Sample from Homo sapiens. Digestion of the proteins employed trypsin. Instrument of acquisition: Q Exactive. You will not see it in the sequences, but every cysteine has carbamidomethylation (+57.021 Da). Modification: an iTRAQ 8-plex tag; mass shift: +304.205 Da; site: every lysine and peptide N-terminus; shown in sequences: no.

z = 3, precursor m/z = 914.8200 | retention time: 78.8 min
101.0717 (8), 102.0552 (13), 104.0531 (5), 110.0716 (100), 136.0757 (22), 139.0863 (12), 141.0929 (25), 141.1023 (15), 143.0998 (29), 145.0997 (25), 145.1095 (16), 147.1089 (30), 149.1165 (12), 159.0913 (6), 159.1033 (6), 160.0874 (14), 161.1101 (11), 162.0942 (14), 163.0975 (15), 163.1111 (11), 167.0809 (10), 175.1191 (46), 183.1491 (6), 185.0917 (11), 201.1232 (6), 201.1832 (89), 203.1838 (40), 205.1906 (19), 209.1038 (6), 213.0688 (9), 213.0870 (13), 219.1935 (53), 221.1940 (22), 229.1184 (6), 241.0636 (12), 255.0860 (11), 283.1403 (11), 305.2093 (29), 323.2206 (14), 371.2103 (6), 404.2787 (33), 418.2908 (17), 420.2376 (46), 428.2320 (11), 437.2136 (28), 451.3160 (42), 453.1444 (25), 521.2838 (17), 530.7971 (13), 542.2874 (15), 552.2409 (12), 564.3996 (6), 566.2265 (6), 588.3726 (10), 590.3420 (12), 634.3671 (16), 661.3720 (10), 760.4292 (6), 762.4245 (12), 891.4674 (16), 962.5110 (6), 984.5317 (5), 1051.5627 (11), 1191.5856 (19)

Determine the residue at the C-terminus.
Arginine (R)

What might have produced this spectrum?
DTLQEANDILNNLKDFDR
P(correct): 0.99
Competing matches: none close

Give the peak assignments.
m/z 175.1191: y1
m/z 437.2136: y3
m/z 552.2409: y4
m/z 984.5317: y5
m/z 420.2376: b1
m/z 521.2838: b2
m/z 634.3671: b3
m/z 762.4245: b4
m/z 891.4674: b5
m/z 962.5110: b6
m/z 1191.5856: b8
m/z 101.0717: immonium Q
m/z 102.0552: immonium E
m/z 305.2093: intact tag